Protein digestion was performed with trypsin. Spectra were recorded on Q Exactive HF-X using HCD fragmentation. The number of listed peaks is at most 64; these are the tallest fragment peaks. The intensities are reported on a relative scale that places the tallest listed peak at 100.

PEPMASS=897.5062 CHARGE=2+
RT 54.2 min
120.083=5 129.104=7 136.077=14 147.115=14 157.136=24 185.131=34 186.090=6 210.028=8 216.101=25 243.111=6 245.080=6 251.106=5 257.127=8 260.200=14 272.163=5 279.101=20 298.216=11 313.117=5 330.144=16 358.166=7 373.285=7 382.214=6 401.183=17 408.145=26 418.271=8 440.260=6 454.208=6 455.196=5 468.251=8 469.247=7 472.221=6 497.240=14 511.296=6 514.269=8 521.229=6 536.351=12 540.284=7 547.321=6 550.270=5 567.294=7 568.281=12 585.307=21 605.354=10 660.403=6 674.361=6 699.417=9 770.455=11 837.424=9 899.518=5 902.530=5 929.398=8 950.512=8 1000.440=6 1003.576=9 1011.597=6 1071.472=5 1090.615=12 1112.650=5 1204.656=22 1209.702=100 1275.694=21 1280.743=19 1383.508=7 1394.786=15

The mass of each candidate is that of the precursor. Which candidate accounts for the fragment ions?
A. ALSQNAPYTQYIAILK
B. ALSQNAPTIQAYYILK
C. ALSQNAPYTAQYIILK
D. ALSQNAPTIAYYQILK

Choose B, ALSQNAPTIQAYYILK. Match counts for b and y ions: 12 for A, 16 for B, 12 for C and 13 for D.

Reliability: secure, 99%
Fragment assignments: y1 at 147.115, y2 at 260.200, y3 at 373.285, y4 at 536.351, y5 at 699.417, y6 at 770.455, y8 at 1011.597, y9 at 1112.650, y10 at 1209.702, y10++ at 605.354, y11 at 1280.743, y12 at 1394.786, b2 at 185.131, b3 at 272.163, b5 at 514.269, b6 at 585.307, y1-H2O at 129.104, b4-H2O at 382.214, b5-NH3 at 497.240, b6-H2O at 567.294, b6-NH3 at 568.281, a2 at 157.136, int(NA) at 186.090, int(SQ) at 216.101, int(QN) at 243.111, int(SQN) at 330.144, int(SQNA) at 401.183, int(PTIQA) at 511.296, int(PTIQAY) at 674.361, imm(Y) at 136.077
Apparently also in the isolation window: YDELANSTEILETGIK/2 at m/z 898.46, with b2 at 279.101, b3 at 408.145, y4 at 418.271, b4 at 521.229, y6 at 660.403, y8 at 902.530, y9 at 1003.576, y10 at 1090.615, y11 at 1204.656, y12 at 1275.694